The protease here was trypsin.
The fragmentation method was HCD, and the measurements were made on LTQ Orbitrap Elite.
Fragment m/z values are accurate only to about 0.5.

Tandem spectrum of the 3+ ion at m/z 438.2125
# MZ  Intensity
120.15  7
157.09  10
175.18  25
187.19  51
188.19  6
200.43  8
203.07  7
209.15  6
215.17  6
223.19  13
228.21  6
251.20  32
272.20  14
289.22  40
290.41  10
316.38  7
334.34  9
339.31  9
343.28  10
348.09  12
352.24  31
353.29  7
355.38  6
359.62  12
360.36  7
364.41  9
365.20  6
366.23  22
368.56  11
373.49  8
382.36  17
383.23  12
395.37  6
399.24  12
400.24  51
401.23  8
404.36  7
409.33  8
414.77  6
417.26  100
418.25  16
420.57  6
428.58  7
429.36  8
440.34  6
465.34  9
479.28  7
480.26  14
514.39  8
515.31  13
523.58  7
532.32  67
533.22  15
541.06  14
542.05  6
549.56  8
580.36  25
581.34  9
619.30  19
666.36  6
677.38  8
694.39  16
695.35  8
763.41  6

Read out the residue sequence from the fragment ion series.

From precursor m/z 438.2125 and charge 3+, the neutral mass comes to 1311.616 Da.

y ladder, read from the C-terminal end, beginning with water plus a proton (19.018):
y1 175.18: +156.16 = R
y2 289.22: +114.04 = N
y3 417.26: +128.04 = K/Q
y4 532.32: +115.06 = D
y5 619.30: +86.98 = S
Going from the last y ion to the whole peptide (MH+): 693.32 = an unassigned stretch

Take a proton (1.007) as the start and read the b series from the N-terminus:
b2 215.17: +214.16 = possibly D + V, or L/I + T (order not shown)
b3 352.24: +137.07 = H
b4 465.34: +113.10 = L/I
b5 580.36: +115.02 = D
b6 694.39: +114.03 = N

The steps fix (214.16 Da)HLDNSD(K/Q)NR, where a mass stands for residues that they leave open. I and L are not distinguished.

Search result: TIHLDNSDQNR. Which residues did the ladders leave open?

214.16: TI, 214.132 by calculation
Its calculated mass is 1311.617 Da, and the precursor gives 1311.616.

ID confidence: secure
Explained peaks: y1 = 175.18; y2 = 289.22; y3 = 417.26; y3++ = 209.15; y4 = 532.32; y5 = 619.30; b2 = 215.17; b3 = 352.24; b4 = 465.34; b5 = 580.36; b6 = 694.39; y2-NH3 = 272.20; y3-H2O = 399.24; y3-NH3 = 400.24; y4-NH3 = 515.31; b6-NH3 = 677.38; b7-H2O = 763.41; b7-H2O++ = 382.36; a2 = 187.19; b3 iso1 = 353.29; y3-NH3 iso1 = 401.23; y3 iso1 = 418.25; y4 iso1 = 533.22; b5 iso1 = 581.34; b6 iso1 = 695.35